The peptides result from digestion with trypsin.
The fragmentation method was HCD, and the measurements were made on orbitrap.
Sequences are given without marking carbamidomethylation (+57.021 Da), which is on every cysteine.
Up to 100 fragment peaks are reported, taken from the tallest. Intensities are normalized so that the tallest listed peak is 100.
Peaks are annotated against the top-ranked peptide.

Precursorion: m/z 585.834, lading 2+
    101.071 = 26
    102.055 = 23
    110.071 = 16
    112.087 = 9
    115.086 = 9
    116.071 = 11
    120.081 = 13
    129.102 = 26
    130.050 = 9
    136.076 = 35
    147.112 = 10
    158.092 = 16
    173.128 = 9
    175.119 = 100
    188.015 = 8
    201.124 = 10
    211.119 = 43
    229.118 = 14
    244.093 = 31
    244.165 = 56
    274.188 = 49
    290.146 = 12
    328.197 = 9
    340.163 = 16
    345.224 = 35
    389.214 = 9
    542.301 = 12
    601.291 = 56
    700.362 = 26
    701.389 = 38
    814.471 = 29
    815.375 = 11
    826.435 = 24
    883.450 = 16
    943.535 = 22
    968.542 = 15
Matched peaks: 175.119 -> y1+ | 345.224 -> y3+ | 701.389 -> y7+ | 814.471 -> y8+ | 943.535 -> y9+ | 826.435 -> b8+ | 883.450 -> b9+ | 158.092 -> y1-NH3+ | 328.197 -> y3-NH3+ | 211.119 -> b2-NH3+ | 340.163 -> b3-NH3+ | 244.093 -> internal-GEG | 102.055 -> imm. E | 112.087 -> imm. R-NH3
Assignment: AREIGIGEGLR (confidence 99%)
Chemical formula: C49H87N17O16
Theoretical neutral mass: 1169.6517 Da
Backbone bonds with an ion: 6 of 10